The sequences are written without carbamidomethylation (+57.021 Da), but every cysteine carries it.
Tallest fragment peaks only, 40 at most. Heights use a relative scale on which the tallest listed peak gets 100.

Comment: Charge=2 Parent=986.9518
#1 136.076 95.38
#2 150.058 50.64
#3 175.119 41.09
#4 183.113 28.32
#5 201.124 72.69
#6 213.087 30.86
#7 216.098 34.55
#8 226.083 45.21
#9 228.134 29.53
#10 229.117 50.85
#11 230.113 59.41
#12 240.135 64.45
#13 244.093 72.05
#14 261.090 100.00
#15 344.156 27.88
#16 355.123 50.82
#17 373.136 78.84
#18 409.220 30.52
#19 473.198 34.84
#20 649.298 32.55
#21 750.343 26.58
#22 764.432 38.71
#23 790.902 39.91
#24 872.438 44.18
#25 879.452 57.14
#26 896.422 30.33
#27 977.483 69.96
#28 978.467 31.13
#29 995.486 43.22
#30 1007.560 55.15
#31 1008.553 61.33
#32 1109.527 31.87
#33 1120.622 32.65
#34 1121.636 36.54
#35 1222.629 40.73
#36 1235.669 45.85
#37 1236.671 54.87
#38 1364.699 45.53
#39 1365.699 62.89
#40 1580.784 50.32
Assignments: 150.06: y1 +M, 896.42: b7, 995.49: b8 +V, 1109.53: b9 +N, 1222.63: b10 +L, 261.09: y2-H2O, 240.14: b2-H2O, 649.30: b5-H2O, 750.34: b6-H2O, 977.48: b8-H2O, 978.47: b8-NH3, 344.16: internal TQN, 373.14: internal NEE, 473.20: internal TQNE
Peptide candidates:
- EKFDFTQVNLTQNEEM	good
Elemental formula: C85H129N21O31S; Monoisotopic mass: 1971.8884 Da; Mass error: +0.3 ppm; Cleavages seen: 5 of 15; Protein match: Rab GDP dissociation inhibitor (DPMN_121140, A0A9D4GSZ6); Position in protein: 428-443; Taxon: Dreissena polymorpha; Neutral mass: 1971.889 Da; Stretches of unproven order: E1-Q7, T11-E15

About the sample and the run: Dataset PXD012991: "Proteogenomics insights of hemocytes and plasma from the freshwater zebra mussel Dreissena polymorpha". The sample is from Dreissena polymorpha. The digestion used trypsin. What were the spectra measured on? Q Exactive.